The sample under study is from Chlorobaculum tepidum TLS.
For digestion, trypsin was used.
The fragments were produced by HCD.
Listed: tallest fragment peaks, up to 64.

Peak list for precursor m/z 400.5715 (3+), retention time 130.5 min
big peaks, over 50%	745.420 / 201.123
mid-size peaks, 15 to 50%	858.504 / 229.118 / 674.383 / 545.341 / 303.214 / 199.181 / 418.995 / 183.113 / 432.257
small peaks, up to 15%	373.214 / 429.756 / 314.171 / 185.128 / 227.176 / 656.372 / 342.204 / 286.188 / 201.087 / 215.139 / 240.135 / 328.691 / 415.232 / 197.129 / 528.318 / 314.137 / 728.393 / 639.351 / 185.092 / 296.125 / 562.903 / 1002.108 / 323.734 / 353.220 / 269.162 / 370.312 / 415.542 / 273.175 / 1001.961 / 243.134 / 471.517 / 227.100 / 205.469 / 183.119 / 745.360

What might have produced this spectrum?
LDILAEIEKR
Match confidence: 99%

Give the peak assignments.
303.214 y2
432.257 y3
545.341 y4
273.175 y4^2
674.383 y5
745.420 y6
373.214 y6^2
858.504 y7
429.756 y7^2
229.118 b2
342.204 b3
286.188 y2-NH3
415.232 y3-NH3
528.318 y4-NH3
656.372 y5-H2O
328.691 y5-H2O^2
728.393 y6-NH3
201.123 a2
185.128 internal LA
199.181 internal IL-CO
201.087 internal AE
215.139 internal EI-CO
227.176 internal IL
243.134 internal EI
314.171 internal LAE

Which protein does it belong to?
fructose-bisphosphate aldolase (fbaA, Q8KDJ7), residues 207 to 216.

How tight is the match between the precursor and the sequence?
Theoretical m/z = 400.5713, thus error = +0.4 ppm.